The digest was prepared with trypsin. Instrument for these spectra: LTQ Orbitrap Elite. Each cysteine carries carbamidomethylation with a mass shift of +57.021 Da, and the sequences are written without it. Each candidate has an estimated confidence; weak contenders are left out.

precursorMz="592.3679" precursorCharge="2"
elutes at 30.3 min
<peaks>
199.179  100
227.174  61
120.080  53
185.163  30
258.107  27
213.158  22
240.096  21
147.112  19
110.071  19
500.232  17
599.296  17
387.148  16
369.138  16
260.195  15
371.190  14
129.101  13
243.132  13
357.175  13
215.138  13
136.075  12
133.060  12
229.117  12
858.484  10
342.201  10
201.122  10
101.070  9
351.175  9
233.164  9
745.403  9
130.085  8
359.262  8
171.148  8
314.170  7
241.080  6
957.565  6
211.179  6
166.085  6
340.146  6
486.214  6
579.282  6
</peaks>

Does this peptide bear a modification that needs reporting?
No modification to report.

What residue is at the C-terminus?
K, lysine.

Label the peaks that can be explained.
a2 = 199.179 | b2 = 227.174 | y1 = 147.112 | internal LEQE = 500.232 | internal EQE = 387.148 | internal EQE-H2O = 369.138 | y2 = 260.195 | internal LEQ = 371.190 | y1-H2O = 129.101 | internal QEV = 357.175 | y7 = 858.484 | internal VLE = 342.201 | imm Q = 101.070 | y6 = 745.403 | y1-NH3 = 130.085 | y3 = 359.262 | internal EQEV = 486.214

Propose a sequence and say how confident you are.
LLVLEQEVLK (prob. 0.99)

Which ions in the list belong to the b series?
b2.

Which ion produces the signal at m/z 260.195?
The ion at m/z 260.195 is y2, corresponding to the last 2 residues (LK), charge 1+.

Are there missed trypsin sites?
It has none.